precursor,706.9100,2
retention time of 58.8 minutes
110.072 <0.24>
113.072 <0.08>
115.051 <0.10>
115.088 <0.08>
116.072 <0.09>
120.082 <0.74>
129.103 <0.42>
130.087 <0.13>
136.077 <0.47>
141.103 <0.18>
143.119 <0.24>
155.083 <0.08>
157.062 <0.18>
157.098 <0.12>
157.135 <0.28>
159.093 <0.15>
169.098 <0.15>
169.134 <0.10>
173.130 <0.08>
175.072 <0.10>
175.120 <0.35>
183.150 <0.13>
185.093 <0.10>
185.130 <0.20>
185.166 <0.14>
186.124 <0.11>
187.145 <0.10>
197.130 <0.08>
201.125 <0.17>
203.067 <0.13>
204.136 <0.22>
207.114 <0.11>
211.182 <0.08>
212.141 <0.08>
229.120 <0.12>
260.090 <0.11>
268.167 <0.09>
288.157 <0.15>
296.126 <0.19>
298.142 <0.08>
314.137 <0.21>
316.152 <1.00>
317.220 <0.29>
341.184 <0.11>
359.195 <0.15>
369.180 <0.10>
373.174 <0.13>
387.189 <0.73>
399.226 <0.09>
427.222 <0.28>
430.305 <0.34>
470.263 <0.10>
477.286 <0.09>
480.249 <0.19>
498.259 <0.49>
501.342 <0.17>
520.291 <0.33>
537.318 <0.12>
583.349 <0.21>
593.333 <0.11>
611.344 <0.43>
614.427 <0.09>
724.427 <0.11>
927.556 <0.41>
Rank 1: not identified
Observed mass: 1411.805 Da

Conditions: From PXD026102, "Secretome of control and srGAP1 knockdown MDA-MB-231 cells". This one is from Homo sapiens. The sample: strain: MDA-MB-231; material: conditioned medium (secretome); health: breast cancer; time: 48 h conditioning. Proteins were cut into peptides with trypsin. The instrument was Q Exactive HF.